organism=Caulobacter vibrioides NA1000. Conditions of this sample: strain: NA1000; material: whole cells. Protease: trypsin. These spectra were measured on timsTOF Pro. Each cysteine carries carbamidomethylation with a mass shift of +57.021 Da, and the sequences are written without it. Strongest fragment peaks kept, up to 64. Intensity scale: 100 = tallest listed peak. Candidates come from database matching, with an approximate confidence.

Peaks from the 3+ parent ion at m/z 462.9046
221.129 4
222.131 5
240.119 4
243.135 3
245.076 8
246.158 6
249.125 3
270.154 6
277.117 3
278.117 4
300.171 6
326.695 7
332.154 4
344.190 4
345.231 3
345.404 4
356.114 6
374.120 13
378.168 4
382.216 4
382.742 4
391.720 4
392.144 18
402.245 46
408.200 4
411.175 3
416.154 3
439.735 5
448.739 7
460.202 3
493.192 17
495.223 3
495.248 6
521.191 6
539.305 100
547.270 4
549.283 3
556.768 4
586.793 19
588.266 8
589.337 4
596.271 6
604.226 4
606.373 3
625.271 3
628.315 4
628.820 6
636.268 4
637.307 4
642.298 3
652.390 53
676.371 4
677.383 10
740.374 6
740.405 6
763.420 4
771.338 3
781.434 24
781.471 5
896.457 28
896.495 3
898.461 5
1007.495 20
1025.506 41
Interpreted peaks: 246.158 -> y2 +AR; 345.231 -> y3 +V; 402.245 -> y4 +G; 539.305 -> y5 +H; 270.154 -> y5^2; 652.390 -> y6 +I; 326.695 -> y6^2; 781.434 -> y7 +E; 896.457 -> y8 +D; 448.739 -> y8^2; 1025.506 -> y9 +E; 586.793 -> y10^2 +F; 637.307 -> y11^2 +T; 763.420 -> y7-18; 382.216 -> y7-18^2; 439.735 -> y8-18^2; 1007.495 -> y9-18; 628.315 -> y11-18^2; 588.266 -> b5-18; 221.129 -> int(TF-28); 243.135 -> int(EI); 245.076 -> int(ED); 249.125 -> int(TF); 277.117 -> int(FE); 374.120 -> int(EDE); 378.168 -> int(TFE); 392.144 -> int(FED); 493.192 -> int(TFED); 495.223 -> int(DEIH); 521.191 -> int(FEDE); 628.820 -> y11-18^2 isotope
Likeliest peptide: LTFEDEIHGVAR, 99%
PTMs: none; Molecular formula: C61H95N17O20; Precursor error: -1.4 ppm; Share of listed intensity explained: 77%; Bonds covered: 10 of 11; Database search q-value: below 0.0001; From protein: Xanthine dehydrogenase small subunit (CCNA_02702, A0A0H3CB95); Residues: 183-194; Species: Caulobacter vibrioides; Observed mass: 1385.692 Da; Order not shown by the fragments: A11-R12